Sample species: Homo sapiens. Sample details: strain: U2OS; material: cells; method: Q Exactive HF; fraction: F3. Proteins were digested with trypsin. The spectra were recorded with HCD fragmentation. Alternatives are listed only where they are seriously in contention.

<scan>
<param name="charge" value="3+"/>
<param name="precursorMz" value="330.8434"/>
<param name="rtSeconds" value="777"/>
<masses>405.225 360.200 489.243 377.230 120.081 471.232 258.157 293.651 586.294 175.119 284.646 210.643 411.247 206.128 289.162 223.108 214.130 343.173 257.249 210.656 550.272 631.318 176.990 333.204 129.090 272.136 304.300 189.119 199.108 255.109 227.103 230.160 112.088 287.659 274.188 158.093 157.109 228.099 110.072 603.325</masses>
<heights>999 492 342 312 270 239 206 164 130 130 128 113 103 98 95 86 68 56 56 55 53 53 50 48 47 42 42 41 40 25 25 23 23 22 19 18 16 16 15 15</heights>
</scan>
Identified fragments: 175.119 is y1 +R | 289.162 is y2 +N | 360.200 is y3 +A | 489.243 is y4 +E | 586.294 is y5 +P | 293.651 is y5²⁺ | 258.157 is b2 +RT | 405.225 is b3 +F | 631.318 is b5 +PE | 157.109 is y1-H2O | 158.093 is y1-NH3 | 272.136 is y2-NH3 | 343.173 is y3-NH3 | 471.232 is y4-H2O | 284.646 is y5-H2O²⁺ | 230.160 is a2 | 377.230 is a3 | 603.325 is a5 | 199.108 is int(PE-CO) | 227.103 is int(PE) | 112.088 is imm. R-NH3 | 120.081 is imm. F
Best match: RTFPEANR
Match probability: 0.99
PTMs: none
Theoretical neutral mass: 989.5043 Da
Cleavages seen: 6 of 7
Protein's organism: Homo sapiens
Residues the ladder does not order: R1-T2